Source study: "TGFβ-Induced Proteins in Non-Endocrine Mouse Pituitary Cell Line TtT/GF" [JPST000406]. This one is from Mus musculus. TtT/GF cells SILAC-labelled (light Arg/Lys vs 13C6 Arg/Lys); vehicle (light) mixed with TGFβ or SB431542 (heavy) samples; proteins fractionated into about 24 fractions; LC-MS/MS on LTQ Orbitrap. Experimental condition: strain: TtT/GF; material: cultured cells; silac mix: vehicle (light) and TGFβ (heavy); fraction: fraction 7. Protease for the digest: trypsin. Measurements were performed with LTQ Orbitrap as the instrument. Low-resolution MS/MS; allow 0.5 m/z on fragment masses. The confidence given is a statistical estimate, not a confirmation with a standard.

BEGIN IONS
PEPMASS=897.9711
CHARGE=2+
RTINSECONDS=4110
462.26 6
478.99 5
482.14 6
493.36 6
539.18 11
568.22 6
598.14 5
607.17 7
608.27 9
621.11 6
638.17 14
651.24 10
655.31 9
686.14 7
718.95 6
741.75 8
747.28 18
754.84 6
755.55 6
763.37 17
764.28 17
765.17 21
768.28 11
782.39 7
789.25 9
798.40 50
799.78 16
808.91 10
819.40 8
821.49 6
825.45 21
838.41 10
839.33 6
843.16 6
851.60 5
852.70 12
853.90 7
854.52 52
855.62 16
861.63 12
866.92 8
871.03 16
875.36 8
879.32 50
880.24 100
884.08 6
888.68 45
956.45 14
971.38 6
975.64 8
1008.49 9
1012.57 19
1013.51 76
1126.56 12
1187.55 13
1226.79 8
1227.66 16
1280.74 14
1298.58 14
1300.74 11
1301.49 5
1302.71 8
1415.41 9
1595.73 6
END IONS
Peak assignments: y4 493.36 | y5 608.27 | y6 768.28 | y8 956.45 | y9 1013.51 | y10 1126.56 | y11 1227.66 | y12 1298.58 | y15 1595.73 | y15 2+ 798.40 | b6 568.22 | b8 782.39 | b12 1187.55 | b13 1302.71 | b7-H2O 651.24 | b9-H2O 821.49 | p-H2O 2+ 888.68
Best match: QAPSIATIGSTC(+57.02)DLNLK(+6.02) (98%)
Molecular formula: C69[13C]6H129N21O27S | Calculated monoisotopic mass: 1793.9289 Da | Error: -0.7 ppm | Matched intensity: 32% | From protein: Filamin-C (Flnc, Q8VHX6) | Position in protein: 2144-2160 | Species: Mus musculus | Observed mass: 1793.928 Da